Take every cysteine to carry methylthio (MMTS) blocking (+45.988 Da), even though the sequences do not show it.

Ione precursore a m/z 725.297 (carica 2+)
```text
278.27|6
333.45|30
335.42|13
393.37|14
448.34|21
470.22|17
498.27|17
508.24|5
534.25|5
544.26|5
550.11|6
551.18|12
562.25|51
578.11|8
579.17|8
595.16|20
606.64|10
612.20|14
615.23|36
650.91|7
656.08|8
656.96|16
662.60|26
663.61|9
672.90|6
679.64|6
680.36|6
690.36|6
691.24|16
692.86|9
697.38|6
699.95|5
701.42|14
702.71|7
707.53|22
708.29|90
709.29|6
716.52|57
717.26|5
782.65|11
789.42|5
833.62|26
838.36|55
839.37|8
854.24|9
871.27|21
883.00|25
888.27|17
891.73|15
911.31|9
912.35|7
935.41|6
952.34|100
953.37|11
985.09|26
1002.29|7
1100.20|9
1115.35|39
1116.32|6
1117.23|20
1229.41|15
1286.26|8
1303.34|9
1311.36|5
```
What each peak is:
mz,ion
448.34,y(3)+
562.25,y(4)+
838.36,y(6)+
952.34,y(7)+
1115.35,y(8)+
1229.41,y(9)+
615.23,y(9)++
650.91,y(10)++
498.27,b(4)+
612.20,b(5)+
888.27,b(7)+
1002.29,b(8)+
1117.23,b(9)+
1303.34,b(10)+
544.26,y(4)-H2O+
935.41,y(7)-NH3+
595.16,b(5)-NH3+
871.27,b(7)-NH3+
1100.20,b(9)-NH3+
1286.26,b(10)-NH3+
470.22,a(4)+
708.29,b(6)-NH3+ or y(5)-NH3+
716.52,prec-H2O++
839.37,y(6)+ 13C
953.37,y(7)+ 13C
1116.32,y(8)+ 13C
Possible identities:
1. CANYNLYNDWK (near certain, 99%)
Modified residues: only the fixed ones | Molecular formula: C64H88N16O19S2 | Theoretical neutral mass: 1448.5853 Da | Matched intensity: 61% | Precursor neutral mass: 1448.579 Da | Order taken from the database: L6-Y7

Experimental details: The specimen is from Bemisia tabaci. Experimental condition: material: whole adult insects; medium: cotton seedlings. The proteins underwent trypsin digestion. Data were collected on LTQ Orbitrap Velos. Fragments were measured at unit resolution, so match them within 0.5 m/z.